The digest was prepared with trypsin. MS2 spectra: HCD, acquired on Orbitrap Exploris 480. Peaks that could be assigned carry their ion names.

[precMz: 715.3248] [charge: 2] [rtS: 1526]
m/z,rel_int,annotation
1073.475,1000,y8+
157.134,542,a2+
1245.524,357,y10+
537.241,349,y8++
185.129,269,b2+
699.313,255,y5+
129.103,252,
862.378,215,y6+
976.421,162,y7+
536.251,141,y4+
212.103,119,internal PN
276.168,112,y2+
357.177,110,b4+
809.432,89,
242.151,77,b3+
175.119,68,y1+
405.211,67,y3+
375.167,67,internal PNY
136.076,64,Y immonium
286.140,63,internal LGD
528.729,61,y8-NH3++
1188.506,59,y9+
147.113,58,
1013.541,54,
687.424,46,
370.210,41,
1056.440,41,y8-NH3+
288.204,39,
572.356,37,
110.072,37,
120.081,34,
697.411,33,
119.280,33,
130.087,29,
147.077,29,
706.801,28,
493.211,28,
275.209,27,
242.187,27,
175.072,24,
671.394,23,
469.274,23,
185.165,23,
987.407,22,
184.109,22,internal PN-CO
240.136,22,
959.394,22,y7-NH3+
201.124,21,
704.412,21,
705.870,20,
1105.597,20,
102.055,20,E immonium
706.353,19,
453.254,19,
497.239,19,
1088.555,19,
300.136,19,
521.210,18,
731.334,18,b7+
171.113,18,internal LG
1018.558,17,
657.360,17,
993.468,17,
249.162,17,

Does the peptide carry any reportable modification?
Modifications to report: none.

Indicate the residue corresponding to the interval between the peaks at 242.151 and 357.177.
A gap of 115.026 fits aspartate (D), residue mass 115.027.

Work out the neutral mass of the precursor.
The value is 1428.635 Da, the product of (m/z − 1.00728) and 2.

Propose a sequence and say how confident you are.
ALGDPNYYMETR [0.99]